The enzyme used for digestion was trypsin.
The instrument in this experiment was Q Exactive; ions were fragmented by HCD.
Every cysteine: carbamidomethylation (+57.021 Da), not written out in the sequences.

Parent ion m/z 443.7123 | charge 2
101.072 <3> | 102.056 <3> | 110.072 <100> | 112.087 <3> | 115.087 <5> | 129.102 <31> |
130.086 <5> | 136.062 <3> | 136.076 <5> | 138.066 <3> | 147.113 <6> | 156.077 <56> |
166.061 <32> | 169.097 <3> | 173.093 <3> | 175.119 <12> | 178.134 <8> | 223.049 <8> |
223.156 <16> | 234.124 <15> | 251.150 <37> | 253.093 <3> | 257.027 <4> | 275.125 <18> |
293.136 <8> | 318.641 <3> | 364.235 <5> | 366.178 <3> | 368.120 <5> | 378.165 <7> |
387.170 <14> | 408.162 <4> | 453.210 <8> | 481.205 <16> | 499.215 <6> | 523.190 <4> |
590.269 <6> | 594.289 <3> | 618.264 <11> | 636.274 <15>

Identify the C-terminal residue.
H = histidine.

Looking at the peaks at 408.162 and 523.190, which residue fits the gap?
The spacing comes out at 115.028. That corresponds to aspartate (D), residue mass 115.027.

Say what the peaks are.
156.077 [y1 +H]; 293.136 [y2 +H]; 408.162 [y3 +D]; 523.190 [y4 +D]; 636.274 [y5 +L]; 318.641 [y5++]; 387.170 [y6++ +H]; 251.150 [b2 +IH]; 364.235 [b3 +L]; 594.289 [b5 +DD]; 366.178 [b6++ +H]; 138.066 [y1-H2O]; 275.125 [y2-H2O]; 253.093 [y4-H2O++]; 618.264 [y5-H2O]; 378.165 [y6-H2O++]; 223.156 [a2]; 368.120 [int DDH]; 481.205 [int HLDD]; 110.072 [imm(H)]

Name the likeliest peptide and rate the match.
IHLDDHH
Conf.: 0.99
Alternative assignments: none

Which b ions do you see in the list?
b2, b3, b5 and b6.

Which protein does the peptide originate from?
Uncharacterized protein (BOX15_Mlig015166g3, A0A267FLE6), residues 89 to 95; the same sequence is also encoded elsewhere (other genes: 2).